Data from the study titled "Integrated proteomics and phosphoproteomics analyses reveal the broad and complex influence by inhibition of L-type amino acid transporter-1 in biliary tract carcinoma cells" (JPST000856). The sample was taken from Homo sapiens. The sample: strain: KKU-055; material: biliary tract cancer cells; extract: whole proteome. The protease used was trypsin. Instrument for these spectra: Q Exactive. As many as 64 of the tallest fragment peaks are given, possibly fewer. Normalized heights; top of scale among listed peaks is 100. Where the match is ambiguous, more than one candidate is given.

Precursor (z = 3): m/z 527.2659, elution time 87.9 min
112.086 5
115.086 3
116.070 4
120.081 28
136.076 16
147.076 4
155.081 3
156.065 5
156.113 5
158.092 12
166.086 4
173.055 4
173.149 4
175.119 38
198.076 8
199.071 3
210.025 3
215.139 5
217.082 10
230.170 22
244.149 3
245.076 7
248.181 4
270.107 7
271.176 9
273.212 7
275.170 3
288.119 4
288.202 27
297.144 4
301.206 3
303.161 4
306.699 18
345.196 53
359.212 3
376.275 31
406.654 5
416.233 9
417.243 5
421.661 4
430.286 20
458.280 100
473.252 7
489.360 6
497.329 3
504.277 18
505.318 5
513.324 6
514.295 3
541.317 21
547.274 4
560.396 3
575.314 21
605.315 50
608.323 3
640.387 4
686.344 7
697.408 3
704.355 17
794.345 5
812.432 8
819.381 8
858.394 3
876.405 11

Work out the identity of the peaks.
175.119 (y1+) | 288.202 (y2+) | 417.243 (y3+) | 504.277 (y4+) | 575.314 (y5+) | 704.355 (y6+) | 819.381 (y7+) | 876.405 (y8+) | 345.196 (b1+) | 458.280 (b2+) | 605.315 (b3+) | 158.092 (y1-NH3+) | 271.176 (y2-NH3+) | 686.344 (y6-H2O+) | 858.394 (y8-H2O+) | 541.317 (b3-CH4SO+) | 640.387 (b4-CH4SO+) | 697.408 (b5-CH4SO+) | 812.432 (b6-CH4SO+) | 430.286 (a2+) | 173.055 (GD internal) | 199.071 (SE-H2O internal) | 217.082 (SE internal) | 245.076 (DE internal) | 270.107 (EAS-H2O internal) | 288.119 (EAS internal) | 112.086 (immonium R-NH3) | 230.170 (whole tag)

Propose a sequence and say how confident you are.
[TMT6plex]-DLM[Oxidation]VGDEASELR
Conf.: 99%

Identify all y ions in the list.
y1, y2, y3, y4, y5, y6, y7 and y8.

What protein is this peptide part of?
Actin-related protein 2 (ACTR2, P61160), residues 54 to 65.

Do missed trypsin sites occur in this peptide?
None.

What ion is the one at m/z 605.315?
That peak, m/z 605.315, is b3+: the first 3 residues (DLM), charge 1+.